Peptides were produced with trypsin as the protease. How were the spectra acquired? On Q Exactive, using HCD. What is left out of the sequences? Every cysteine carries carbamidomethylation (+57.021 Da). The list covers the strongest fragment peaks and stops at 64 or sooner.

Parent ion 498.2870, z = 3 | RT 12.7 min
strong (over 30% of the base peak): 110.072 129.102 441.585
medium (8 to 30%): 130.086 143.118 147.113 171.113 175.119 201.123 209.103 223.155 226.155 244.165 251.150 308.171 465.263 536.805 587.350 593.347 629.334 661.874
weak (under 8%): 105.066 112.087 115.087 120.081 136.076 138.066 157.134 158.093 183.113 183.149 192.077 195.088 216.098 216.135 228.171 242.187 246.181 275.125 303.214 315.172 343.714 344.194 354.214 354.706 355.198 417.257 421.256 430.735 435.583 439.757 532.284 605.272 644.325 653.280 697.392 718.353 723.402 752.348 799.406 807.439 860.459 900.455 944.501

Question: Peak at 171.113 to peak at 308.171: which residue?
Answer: A gap of 137.058 fits histidine (H), residue mass 137.059.

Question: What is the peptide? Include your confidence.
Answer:
* VAHIKEEVSKQPK	confident

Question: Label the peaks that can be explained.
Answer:
- y1, 147.11
- y2, 244.17
- y5, 587.35
- y6++, 343.71
- y8, 944.50
- y9++, 536.81
- y10++, 593.35
- y11++, 661.87
- y11+++, 441.59
- y12++, 697.39
- y12+++, 465.26
- b2, 171.11
- b3, 308.17
- b4, 421.26
- b7, 807.44
- y1-H2O, 129.10
- y1-NH3, 130.09
- y2-H2O, 226.16
- y3-H2O, 354.21
- y3-NH3, 355.20
- a2, 143.12
- SKQ internal, 344.19
- H immonium, 110.07